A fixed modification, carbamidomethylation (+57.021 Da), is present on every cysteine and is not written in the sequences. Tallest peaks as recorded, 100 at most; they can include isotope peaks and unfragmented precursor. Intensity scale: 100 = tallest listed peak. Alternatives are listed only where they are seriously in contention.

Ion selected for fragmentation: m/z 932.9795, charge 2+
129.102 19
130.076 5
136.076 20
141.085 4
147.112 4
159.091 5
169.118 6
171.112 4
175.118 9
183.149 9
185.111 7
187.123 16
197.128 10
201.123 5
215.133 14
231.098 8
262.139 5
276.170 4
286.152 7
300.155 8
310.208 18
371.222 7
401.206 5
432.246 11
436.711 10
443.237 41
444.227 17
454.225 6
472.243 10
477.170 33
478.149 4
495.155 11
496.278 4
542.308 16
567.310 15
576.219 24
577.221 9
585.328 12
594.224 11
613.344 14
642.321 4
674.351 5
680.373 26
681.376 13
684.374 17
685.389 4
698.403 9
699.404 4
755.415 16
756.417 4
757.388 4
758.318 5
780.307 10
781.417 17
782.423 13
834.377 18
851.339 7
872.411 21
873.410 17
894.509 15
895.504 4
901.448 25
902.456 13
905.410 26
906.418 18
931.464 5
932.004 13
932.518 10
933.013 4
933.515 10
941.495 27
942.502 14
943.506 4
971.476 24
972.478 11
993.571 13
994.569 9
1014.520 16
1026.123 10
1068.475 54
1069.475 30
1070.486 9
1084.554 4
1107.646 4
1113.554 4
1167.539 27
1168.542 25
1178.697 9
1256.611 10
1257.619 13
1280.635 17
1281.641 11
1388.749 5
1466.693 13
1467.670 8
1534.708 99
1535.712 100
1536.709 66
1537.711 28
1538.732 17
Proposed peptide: LTLADALVYACNQGIDK - confident
Modifications: only the fixed ones; Chemical formula: C81H133N21O27S; Calculated mass: 1863.9400 Da; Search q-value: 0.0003; Measured neutral mass: 1863.944 Da; Order not fixed by the main ion series: L1-A4, D5-A6, N12-Q13, G14-I15
Assignments: y1-H2O (129.102), immonium Y (136.076), y1 (147.112), b2-H2O (197.128), y2 (262.139), internal-LAD (300.155), b3-H2O (310.208), y4 (432.246), b5-H2O (496.278), b6-H2O (567.310), b6 (585.328), y6 (674.351), b7 (698.403), b7 isotope (699.404), y7 (834.377), y8 (905.410), y8 isotope (906.418), y9 (1068.475), y9 isotope (1069.475), y9 2nd isotope (1070.486), y10 (1167.539), y10 isotope (1168.542), y11 (1280.635), y11 isotope (1281.641), y13 (1466.693)

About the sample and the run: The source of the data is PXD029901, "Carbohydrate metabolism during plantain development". Sample source (organism): Musa AAB Group. Sample details: material: fruit pulp; extract: phenol extraction, ammonium acetate precipitation, tryptic digest. Proteolysis was carried out with trypsin. The instrument was Q Exactive.